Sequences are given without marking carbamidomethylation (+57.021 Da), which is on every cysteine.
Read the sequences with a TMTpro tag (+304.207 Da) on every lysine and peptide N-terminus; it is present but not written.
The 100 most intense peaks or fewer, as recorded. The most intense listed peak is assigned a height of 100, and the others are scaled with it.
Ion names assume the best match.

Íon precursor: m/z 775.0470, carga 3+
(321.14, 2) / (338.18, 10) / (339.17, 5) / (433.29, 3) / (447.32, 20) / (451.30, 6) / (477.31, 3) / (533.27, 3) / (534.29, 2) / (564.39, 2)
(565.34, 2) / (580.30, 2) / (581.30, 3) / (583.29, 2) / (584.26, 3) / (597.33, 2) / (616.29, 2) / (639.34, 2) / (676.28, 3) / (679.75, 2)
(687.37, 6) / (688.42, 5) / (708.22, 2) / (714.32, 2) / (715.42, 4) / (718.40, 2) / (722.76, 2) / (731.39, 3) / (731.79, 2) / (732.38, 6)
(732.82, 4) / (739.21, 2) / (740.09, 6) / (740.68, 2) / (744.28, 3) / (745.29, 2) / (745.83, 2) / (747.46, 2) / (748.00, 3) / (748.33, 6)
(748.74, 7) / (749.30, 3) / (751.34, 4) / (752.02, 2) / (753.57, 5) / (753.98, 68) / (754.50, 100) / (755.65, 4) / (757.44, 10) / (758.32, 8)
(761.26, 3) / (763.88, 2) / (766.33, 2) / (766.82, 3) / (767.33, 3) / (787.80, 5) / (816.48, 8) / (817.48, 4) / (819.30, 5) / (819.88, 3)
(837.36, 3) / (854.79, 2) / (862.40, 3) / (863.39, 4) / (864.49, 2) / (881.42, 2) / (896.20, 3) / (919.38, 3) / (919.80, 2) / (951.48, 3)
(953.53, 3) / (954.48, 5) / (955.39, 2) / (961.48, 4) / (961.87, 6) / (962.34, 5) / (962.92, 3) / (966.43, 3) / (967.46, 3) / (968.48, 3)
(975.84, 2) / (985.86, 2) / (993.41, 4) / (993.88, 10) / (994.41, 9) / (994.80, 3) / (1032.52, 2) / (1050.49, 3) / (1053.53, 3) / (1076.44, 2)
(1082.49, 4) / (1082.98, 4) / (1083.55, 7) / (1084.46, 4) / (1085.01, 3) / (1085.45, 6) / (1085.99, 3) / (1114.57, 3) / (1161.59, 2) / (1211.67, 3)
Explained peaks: 616.29: y5 | 687.37: y6 | 816.48: y7 | 953.53: y8 | 1082.49: y9 | 433.29: b1 | 580.30: b2 | 837.36: b4 | 966.43: b5 | 754.50: b9++ | 447.32: y11-H2O+++ | 817.48: y7 isotope
Peptide call: QM[+15.9949]QEEFQEHEAQLLSR
P(correct): 99%
Theoretical neutral mass: 2322.1235 Da | Mass error: -1.9 ppm | Matched intensity: 29% | Backbone bonds with an ion: 9 of 15 | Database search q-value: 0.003 | Protein: Mitochondrial ubiquitin ligase activator of NFKB 1 (MUL1, Q969V5) | Protein positions: 274-289 | Taxon: Homo sapiens | Order not fixed by the main ion series: Q3-E4, F6-Q7, Q12-R16

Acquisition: Sample organism: Homo sapiens. Conditions of this sample: strain: Ramos; material: cells; extract: streptavidin enrichment of probe-labelled proteins (protein-directed ABPP); method: TMT multiplex, MS3, Orbitrap; multiplexed conditions: DMSO or competitors FWG-1A, FWG-1B, FWG-2A, FWG-2B (50 µM, 3 h) followed by alkyne probes FWG-3A, FWG-3B, FWG-4A, FWG-4B (10 µM, 1 h); fraction: 04. The sample was digested using trypsin. Fragmentation method: CID. Fragments were measured at unit resolution, so match them within 0.5 m/z.